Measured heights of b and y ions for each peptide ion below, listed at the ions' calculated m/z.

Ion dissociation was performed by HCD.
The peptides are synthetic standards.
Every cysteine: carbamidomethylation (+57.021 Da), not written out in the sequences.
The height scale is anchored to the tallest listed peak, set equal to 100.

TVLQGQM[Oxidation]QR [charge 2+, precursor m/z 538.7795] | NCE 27
175.119 4 y1
201.123 74 b2
303.178 5 y2
314.207 18 b3
382.179 18 y6++
438.721 100 y7++
442.266 5 b4
450.213 8 y3
488.256 4 y8++
499.287 1 b5
578.271 7 y4
635.293 87 y5
763.352 54 y6
876.436 66 y7

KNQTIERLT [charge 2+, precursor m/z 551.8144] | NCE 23
120.066 8 y1
233.150 3 y2
243.145 17 b2
371.204 14 b3
389.251 17 y3
435.743 20 b7++
472.251 5 b4
487.767 20 y8++
492.285 86 b8++
518.293 21 y4
585.336 9 b5
631.377 18 y5
732.425 33 y6
860.484 36 y7
974.527 100 y8

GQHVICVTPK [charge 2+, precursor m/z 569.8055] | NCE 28
147.113 18 y1
186.087 10 b2
244.166 49 y2
323.146 29 b3
345.213 12 y3
348.168 1 b6++
422.215 26 b4
477.266 100 y8++
535.299 9 b5
604.312 13 y5
695.329 5 b6
717.396 46 y6
794.398 7 b7
816.465 39 y7
895.445 15 b8
953.524 22 y8

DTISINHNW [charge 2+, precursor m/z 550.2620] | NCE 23
205.097 8 y1
217.082 28 b2
319.140 2 y2
330.166 10 b3
417.198 11 b4
442.225 28 y7++
456.199 4 y3
492.749 2 y8++
530.282 2 b5
570.242 25 y4
683.326 19 y5
770.358 100 y6
781.384 3 b7
883.442 30 y7
895.427 6 b8

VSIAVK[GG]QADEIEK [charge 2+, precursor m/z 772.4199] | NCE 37
147.113 48 y1
187.108 46 b2
276.155 47 y2
300.192 27 b3
371.229 51 b4
389.239 17 y3
518.282 45 y4
537.775 23 y8++
633.309 36 y5
704.346 88 y6
832.405 80 y7
1074.543 100 y8
1173.611 45 y9
1244.648 34 y10